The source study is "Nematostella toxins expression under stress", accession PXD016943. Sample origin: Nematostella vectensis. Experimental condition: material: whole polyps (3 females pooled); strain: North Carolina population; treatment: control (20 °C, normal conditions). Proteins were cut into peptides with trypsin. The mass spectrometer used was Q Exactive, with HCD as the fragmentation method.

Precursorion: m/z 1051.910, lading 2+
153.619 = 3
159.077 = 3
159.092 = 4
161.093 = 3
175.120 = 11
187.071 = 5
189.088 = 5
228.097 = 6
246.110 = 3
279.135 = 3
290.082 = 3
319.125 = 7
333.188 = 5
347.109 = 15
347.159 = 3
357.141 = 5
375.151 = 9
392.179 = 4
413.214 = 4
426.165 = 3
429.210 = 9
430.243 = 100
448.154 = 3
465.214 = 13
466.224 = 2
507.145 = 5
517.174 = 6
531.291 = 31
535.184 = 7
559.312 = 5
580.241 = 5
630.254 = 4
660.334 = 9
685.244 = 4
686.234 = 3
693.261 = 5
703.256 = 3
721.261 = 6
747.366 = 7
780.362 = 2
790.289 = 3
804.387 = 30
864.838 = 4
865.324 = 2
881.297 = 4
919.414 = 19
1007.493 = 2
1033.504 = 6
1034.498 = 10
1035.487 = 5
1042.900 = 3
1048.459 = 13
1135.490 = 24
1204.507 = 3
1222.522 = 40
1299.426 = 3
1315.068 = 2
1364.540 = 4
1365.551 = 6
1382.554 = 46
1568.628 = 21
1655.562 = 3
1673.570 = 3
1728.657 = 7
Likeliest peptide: STGEC(+57.02)WC(+57.02)SSEDGSETPGTR, near certain
PTMs: carbamidomethylation on C5 and carbamidomethylation on C7 | Elemental formula: C81H123N25O37S2 | Cleavages seen: 16 of 18 | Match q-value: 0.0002 | From protein: Thyroglobulin type-1 domain-containing protein (NEMVEDRAFT_v1g107430, A7S7C1)
Annotated peaks: 159.077: internal-TG, 159.092: Imm-W, 161.093: a2, 175.120: y1, 187.071: internal-GE, 189.088: b2, 228.097: b3-H2O, 246.110: b3, 290.082: internal-EC(+57.02), 333.188: y3, 347.159: a4, 357.141: b4-H2O, 375.151: b4, 413.214: y4-NH3, 430.243: y4, 448.154: internal-TGEC(+57.02), 517.174: b5-H2O, 531.291: y5, 535.184: b5, 660.334: y6, 703.256: b6-H2O, 721.261: b6, 747.366: y7, 804.387: y8, 864.838: y15^2, 881.297: b7, 919.414: y9, 1042.900: prec-H2O^2, 1048.459: y10, 1135.490: y11, 1204.507: y12-H2O, 1222.522: y12, 1299.426: b11, 1364.540: y13-H2O, 1365.551: y13-H2O+i, 1382.554: y13, 1568.628: y14, 1655.562: b15-H2O, 1673.570: b15, 1728.657: y15